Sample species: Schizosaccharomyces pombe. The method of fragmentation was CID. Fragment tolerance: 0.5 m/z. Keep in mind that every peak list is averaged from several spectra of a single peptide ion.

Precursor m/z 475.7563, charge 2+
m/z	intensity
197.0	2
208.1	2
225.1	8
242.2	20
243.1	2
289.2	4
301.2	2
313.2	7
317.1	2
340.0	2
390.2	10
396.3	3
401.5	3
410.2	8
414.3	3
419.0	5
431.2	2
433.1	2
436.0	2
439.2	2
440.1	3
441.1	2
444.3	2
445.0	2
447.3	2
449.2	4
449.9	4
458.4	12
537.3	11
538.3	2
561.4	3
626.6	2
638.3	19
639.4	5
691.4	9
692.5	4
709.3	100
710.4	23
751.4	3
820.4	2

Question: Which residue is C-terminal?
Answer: Arginine, i.e. R.

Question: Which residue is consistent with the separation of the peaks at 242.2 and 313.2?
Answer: Here the gap is 71.0, a match for alanine (A) with its residue mass of 71.0.

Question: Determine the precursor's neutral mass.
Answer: The value is 949.498 Da, the product of (m/z − 1.00728) and 2.

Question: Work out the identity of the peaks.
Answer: 289.2 y3+; 390.2 y4+; 537.3 y5+; 638.3 y6+; 709.3 y7+; 242.2 b2+; 313.2 b3+; 414.3 b4+; 561.4 b5+; 820.4 y8-NH3+; 225.1 b2-NH3+; 396.3 b4-H2O+; 691.4 y7-H2O+ or a7+; 538.3 y5+ isotope; 639.4 y6+ isotope; 710.4 y7+ isotope

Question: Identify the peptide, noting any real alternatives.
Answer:
1) IQATFTGGR, confident

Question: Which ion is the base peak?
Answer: Ion y7+ is the peak at m/z 709.3: the last 7 residues (ATFTGGR), charge 1+.